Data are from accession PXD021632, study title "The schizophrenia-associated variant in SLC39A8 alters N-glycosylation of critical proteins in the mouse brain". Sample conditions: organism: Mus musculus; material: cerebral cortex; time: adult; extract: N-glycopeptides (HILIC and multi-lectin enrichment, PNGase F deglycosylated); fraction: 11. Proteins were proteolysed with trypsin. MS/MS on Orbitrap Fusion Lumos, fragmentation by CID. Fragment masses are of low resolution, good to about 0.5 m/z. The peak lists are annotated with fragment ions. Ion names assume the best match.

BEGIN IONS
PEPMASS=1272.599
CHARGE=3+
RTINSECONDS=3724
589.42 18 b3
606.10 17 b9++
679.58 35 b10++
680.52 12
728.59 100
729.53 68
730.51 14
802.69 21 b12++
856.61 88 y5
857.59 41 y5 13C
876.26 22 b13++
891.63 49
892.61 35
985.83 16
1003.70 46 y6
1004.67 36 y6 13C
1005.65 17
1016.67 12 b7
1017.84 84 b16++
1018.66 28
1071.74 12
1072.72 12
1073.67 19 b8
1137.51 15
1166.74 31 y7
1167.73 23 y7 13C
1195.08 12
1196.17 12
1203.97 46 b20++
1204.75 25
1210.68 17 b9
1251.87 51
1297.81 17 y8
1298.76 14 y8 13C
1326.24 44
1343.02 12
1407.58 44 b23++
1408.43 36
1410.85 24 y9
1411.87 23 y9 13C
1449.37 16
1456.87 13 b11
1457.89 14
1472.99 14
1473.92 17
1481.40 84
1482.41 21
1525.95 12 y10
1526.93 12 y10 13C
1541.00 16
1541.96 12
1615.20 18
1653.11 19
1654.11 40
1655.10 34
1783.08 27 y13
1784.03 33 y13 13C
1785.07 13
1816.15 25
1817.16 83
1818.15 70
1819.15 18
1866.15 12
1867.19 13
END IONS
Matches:
1. [TMT6plex]-DEDAENLGHFVM[Oxidation]FPAN[Deamidated]GSIDLMYFPYYGK[TMT6plex], probability 0.85
2. [TMT6plex]-DEDAEN[Deamidated]LGHFVM[Oxidation]FPANGSIDLMYFPYYGK[TMT6plex], probability 0.05
Cleavages seen: 15 of 28
Precursor neutral mass: 3814.775 Da
Order not fixed by the main ion series: D1-D3, A4-L7, P14-N16, G17-I19, P25-K29